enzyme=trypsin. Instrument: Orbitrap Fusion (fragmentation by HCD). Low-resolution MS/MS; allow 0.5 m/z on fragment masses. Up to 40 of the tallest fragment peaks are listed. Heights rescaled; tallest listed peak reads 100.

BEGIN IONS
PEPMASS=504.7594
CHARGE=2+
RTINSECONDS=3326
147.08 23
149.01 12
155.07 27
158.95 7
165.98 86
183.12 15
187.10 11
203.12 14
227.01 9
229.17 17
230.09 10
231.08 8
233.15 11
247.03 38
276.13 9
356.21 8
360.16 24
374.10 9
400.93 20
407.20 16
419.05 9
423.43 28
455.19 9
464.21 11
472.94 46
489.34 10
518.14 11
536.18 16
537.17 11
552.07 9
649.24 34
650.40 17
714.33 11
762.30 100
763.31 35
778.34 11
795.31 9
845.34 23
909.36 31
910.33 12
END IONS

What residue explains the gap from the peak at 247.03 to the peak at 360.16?
Spacing 113.13 -> leucine or isoleucine (L/I), residue mass 113.08.

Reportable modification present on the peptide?
Yes. Modification(s): oxidation on M2.

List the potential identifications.
VM(+15.99)LLEMEK
Probability correct: 99%
Lower-ranked matches: none in contention

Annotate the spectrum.
- y6, 762.30
- b2, 247.03
- y6 M+1, 763.31
- y5, 649.24
- y7, 909.36
- b3, 360.16
- y1, 147.08
- y5 M+1, 650.40
- y4, 536.18
- y3, 407.20
- y7 M+1, 910.33
- y4-H2O, 518.14
- b4-H2O or y7²⁺, 455.19
- y2, 276.13

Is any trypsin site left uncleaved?
Missed cleavages: none.

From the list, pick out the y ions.
y1, y2, y3, y4, y5, y6 and y7.